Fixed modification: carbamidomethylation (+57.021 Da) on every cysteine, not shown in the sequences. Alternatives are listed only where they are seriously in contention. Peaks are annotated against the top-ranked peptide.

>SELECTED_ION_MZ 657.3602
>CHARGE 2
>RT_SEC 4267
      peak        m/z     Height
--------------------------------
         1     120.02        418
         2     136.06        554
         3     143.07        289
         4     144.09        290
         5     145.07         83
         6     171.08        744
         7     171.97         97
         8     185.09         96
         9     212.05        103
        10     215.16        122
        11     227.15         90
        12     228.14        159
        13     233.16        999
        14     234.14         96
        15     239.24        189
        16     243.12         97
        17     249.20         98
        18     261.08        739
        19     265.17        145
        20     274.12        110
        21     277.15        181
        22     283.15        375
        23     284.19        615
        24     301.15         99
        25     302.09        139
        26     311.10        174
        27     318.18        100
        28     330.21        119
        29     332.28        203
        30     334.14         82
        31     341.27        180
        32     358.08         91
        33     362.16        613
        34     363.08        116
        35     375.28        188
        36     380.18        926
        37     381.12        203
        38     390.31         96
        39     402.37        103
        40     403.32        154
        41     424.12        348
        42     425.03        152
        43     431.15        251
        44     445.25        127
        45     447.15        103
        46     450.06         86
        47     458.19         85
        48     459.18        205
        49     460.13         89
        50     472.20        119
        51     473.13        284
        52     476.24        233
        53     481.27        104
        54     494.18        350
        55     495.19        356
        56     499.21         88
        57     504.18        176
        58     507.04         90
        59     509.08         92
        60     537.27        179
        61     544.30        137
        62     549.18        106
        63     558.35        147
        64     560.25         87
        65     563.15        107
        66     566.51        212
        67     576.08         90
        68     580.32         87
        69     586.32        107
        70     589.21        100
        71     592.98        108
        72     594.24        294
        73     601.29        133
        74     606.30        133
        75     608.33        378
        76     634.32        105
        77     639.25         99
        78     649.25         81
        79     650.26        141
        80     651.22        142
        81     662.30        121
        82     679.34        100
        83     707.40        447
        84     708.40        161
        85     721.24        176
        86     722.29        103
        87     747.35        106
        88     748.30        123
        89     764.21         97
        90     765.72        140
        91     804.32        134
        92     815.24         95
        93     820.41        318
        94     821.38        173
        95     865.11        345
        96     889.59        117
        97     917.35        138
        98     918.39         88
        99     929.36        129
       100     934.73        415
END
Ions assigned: 283.15 y2+; 380.18 y3+; 494.18 y4+; 171.08 b2+; 284.19 b3+; 431.15 b4+; 594.24 b5+; 707.40 b6+; 820.41 b7+; 362.16 y3-H2O+; 143.07 a2+; 136.06 immonium Y; 363.08 y3-H2O+ isotope; 381.12 y3+ isotope; 708.40 b6+ isotope; 821.38 b7+ isotope
Sequences that fit:
* VALFYLLNPYT (confidence 99%)
Elemental formula: C66H96N12O16; Matched intensity: 32%; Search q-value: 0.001; Order taken from the database: V1-A2, Y10-T11

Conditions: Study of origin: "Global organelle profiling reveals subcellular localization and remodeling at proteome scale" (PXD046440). Organisms in this study: Homo sapiens and Human coronavirus OC43. Native immunoprecipitation of endogenously tagged proteins from HEK293 cells, on-bead tryptic digestion; reverse-phase nanoLC (EasyNano 1200) coupled to Orbitrap Fusion Lumos. Recorded for this sample: strain: HEK293; material: cells. Digestion was done with trypsin. Instrument and fragmentation method: Orbitrap Fusion Lumos, HCD. Fragments were measured at unit resolution, so match them within 0.5 m/z.